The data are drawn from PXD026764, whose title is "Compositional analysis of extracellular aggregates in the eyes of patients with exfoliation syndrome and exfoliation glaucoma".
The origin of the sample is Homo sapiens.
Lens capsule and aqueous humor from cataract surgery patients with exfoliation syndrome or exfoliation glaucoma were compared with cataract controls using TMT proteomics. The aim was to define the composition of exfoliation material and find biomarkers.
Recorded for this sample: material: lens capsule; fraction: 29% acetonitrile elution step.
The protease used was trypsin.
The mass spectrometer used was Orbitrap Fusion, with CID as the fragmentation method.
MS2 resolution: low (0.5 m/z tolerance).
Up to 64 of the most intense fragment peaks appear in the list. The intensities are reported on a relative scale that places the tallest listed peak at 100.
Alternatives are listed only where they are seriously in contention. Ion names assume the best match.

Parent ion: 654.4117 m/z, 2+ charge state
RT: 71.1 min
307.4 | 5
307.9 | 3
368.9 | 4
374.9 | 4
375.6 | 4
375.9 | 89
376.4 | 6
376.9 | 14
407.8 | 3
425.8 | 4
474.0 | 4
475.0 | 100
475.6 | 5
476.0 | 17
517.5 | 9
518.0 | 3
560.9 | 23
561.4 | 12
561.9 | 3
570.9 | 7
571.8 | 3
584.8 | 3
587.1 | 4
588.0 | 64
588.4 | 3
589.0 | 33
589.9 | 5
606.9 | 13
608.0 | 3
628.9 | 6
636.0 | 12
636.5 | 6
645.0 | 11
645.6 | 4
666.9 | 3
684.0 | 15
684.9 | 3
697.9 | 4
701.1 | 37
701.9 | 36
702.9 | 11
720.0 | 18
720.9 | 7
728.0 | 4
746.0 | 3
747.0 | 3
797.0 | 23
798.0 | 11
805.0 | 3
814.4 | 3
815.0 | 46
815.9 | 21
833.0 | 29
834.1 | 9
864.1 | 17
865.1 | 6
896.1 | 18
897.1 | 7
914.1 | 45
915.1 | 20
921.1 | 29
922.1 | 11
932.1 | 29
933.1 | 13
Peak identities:
- y1 +K[+229.1629], 375.9
- y2 +V, 475.0
- y3 +L, 588.0
- y4 +L, 701.1
- y5 +Y, 864.1
- y6 +G, 921.1
- y7++ +I, 517.5
- y8++ +S, 560.9
- b6, 606.9
- b7 +L, 720.0
- b8 +L, 833.0
- b9 +V, 932.1
- b4-H2O, 368.9
- b5-H2O, 425.8
- b8-H2O, 815.0
- b9-H2O, 914.1
- prec-H2O++, 645.0
- b6 iso1, 608.0
- b7 iso1, 720.9
- b8-H2O iso1, 815.9
- b8 iso1, 834.1
- y5 iso1, 865.1
- b9-H2O iso1, 915.1
- y6 iso1, 922.1
- b9 iso1, 933.1
Best hit: SVSIGYLLVK[+229.1629]
Confidence: very high
Runners-up: none found
Modifications: a TMT 6/10/11-plex tag on K10; Backbone bonds with an ion: 8 of 9; Organism: Homo sapiens; Measured neutral mass: 1306.809 Da; Order taken from the database: S1-V2